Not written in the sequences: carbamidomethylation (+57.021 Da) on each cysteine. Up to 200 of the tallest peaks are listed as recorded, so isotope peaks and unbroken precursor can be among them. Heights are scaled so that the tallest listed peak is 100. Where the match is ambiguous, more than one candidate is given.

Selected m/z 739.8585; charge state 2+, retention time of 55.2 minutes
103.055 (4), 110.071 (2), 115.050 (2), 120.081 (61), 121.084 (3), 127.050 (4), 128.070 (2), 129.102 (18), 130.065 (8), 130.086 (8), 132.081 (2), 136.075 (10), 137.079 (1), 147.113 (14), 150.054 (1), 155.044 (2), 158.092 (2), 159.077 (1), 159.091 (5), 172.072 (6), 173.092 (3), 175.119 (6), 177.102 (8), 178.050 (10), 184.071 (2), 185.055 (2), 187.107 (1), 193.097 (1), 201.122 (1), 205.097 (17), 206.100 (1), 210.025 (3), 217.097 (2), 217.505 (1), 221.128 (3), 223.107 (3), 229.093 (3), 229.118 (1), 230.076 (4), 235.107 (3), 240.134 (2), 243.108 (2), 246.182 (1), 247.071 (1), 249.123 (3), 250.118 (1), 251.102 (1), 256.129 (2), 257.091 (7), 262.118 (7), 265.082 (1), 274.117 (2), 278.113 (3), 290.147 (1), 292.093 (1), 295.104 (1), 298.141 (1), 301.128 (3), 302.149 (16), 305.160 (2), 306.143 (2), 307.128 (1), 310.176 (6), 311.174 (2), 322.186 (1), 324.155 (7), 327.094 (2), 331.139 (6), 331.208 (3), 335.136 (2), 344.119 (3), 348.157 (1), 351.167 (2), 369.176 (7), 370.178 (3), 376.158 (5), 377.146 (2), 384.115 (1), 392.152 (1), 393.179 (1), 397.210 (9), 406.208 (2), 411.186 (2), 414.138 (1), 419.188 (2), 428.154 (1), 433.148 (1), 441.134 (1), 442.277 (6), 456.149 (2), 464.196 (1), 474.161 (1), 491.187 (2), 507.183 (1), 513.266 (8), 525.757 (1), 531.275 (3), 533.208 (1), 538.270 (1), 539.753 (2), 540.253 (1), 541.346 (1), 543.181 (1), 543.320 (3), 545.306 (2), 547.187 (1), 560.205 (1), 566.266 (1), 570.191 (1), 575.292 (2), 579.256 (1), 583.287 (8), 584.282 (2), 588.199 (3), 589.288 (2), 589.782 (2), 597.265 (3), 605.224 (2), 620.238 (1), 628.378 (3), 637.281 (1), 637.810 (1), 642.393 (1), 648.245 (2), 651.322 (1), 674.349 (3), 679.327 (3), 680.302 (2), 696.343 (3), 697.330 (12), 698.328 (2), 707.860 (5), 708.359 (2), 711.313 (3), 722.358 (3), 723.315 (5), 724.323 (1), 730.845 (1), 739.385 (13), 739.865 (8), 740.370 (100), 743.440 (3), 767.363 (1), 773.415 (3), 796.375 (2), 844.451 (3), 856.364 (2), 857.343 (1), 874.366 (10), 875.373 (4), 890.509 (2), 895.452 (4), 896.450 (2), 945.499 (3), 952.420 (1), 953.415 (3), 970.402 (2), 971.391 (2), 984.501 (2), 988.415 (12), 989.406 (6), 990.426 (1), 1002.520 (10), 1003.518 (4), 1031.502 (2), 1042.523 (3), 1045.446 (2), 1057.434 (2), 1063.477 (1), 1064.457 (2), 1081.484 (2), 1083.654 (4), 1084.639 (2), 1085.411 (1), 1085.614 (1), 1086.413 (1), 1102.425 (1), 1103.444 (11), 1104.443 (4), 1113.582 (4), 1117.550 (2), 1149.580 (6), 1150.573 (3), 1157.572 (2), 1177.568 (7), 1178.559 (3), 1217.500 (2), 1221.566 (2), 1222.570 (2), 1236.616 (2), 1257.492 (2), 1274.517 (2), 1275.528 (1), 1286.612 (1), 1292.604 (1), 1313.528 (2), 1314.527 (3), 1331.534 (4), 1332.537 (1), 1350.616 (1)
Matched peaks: {"120.081": "imm(F)", "121.084": "imm(F) isotope", "155.044": "b2-NH3", "158.092": "y1-NH3", "172.072": "b2", "175.119": "y1", "243.108": "b3", "306.143": "internal ASF", "331.208": "y3", "393.179": "internal SFGT", "545.306": "y5", "575.292": "y11++", "674.349": "y6", "739.865": "precursor++", "773.415": "y7", "844.451": "y8", "945.499": "y9", "984.501": "y10-H2O", "1002.520": "y10", "1003.518": "y10 isotope", "1149.580": "y11", "1236.616": "y12", "1286.612": "b14-H2O"}
Peptide matches: {"GNASFGTAVEVDGVR": "90%"}
Modifications: none; Formula: C62H99N19O23; Calculated monoisotopic mass: 1477.7161 Da; Precursor error: -9.2 ppm; Matched intensity: 17%; Bonds covered: 11 of 14; Source protein: Putative membrane protein (PBR_0437, D8DUF7); Organism: Segatella baroniae; Precursor neutral mass: 1477.702 Da; Residues whose order the peaks leave open: G1-N2, V11-D12, G13-V14

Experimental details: The material is from Segatella baroniae B14. Conditions of this sample: strain: B14; material: cells; medium: M2-B. Peptides were generated by digestion with trypsin. For these measurements the instrument was Q Exactive HF and fragmentation was done by HCD.